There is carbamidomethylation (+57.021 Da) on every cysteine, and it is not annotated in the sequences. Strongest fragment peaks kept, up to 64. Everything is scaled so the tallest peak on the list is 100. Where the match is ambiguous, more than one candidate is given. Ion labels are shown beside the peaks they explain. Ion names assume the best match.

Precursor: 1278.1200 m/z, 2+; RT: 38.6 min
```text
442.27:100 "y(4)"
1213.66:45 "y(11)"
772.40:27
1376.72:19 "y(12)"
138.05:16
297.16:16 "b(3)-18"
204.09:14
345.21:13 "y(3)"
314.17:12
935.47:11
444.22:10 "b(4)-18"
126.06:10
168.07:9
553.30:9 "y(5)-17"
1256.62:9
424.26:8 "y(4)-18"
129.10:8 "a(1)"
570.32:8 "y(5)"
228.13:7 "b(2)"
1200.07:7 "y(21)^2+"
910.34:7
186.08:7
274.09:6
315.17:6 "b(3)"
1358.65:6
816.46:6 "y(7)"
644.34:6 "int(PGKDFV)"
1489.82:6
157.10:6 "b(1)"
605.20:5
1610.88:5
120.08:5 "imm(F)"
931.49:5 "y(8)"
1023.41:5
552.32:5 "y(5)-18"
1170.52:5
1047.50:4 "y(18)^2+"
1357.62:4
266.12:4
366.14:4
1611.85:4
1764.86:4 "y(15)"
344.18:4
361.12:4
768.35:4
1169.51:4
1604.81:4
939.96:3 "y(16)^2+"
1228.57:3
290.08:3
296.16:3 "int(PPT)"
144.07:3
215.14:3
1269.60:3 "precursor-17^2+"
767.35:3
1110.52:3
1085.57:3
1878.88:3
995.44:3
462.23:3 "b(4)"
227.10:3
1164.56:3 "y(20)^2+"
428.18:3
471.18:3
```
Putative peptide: (+43.01)-IASFSQNCDIYPGKDFVQPPTK, probability 99%
PTMs: carbamylation on the N-terminus
Molecular formula: C114H171N29O36S
Theoretical neutral mass: 2554.2162 Da
Precursor error: +3.6 ppm
Intensity explained: 58%
Cleavages seen: 13 of 21
Protein match: Kininogen-1 (KNG1, P01042)
Protein positions: 241-262
Species: Homo sapiens
Observed mass: 2554.225 Da
Order taken from the database: S5-Q6, C8-I10, P12-K14, F16-V17, P20-K22

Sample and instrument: Origin (species): Homo sapiens. Recorded for this sample: material: urine; clinical group: healthy; extract: protein fraction (ultrafiltration retentate, digested); fraction: fraction 3-5; method: LC-MS/MS, Q Exactive. Frag. method: HCD.